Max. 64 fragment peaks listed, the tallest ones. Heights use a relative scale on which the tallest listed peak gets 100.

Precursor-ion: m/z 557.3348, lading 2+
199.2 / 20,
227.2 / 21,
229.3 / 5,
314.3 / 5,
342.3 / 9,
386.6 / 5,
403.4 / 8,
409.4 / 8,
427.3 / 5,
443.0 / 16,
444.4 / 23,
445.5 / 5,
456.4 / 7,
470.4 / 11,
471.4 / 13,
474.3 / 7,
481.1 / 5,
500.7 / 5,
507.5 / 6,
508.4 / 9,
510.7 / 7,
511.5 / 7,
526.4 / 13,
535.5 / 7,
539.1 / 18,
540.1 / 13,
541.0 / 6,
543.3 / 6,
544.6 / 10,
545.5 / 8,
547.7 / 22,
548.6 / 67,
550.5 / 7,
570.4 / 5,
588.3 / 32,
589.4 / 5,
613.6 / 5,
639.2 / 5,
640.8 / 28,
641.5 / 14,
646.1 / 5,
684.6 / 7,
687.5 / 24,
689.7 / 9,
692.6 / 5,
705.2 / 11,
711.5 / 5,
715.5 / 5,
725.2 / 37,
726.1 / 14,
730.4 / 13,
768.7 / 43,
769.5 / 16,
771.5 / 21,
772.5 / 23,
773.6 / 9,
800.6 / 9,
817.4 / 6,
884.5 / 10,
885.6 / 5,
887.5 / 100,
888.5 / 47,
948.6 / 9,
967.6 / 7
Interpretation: LISLVNAQQK [99%]
Backbone bonds with an ion: 7 of 9 | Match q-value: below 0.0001 | Precursor neutral mass: 1112.655 Da
Interpreted peaks: a2 199.2, b2 227.2, b3 314.3, y3 403.4, b4-H2O 409.4, b4 427.3, y8 2+ 444.4, y4 474.3, b5-H2O 508.4, b5 526.4, precursor-H2O 2+ 548.6, y5-H2O 570.4, y5 588.3, y5 13C 589.4, y6 687.5, b7 711.5, y7 800.6, y8 887.5, y8 13C 888.5, b9 967.6

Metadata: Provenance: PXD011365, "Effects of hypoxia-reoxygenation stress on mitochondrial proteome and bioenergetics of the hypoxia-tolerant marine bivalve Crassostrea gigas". Sample source (organism): Magallana gigas. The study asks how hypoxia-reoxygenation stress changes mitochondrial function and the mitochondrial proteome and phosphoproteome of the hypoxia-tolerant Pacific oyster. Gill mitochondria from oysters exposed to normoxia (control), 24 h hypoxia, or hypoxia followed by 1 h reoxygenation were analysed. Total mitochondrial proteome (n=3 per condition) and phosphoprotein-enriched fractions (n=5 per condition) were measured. Conditions of this sample: material: gill mitochondria; extract: phosphoprotein-enriched mitochondrial proteins. Protease: trypsin. Fragment tolerance: 0.5 m/z.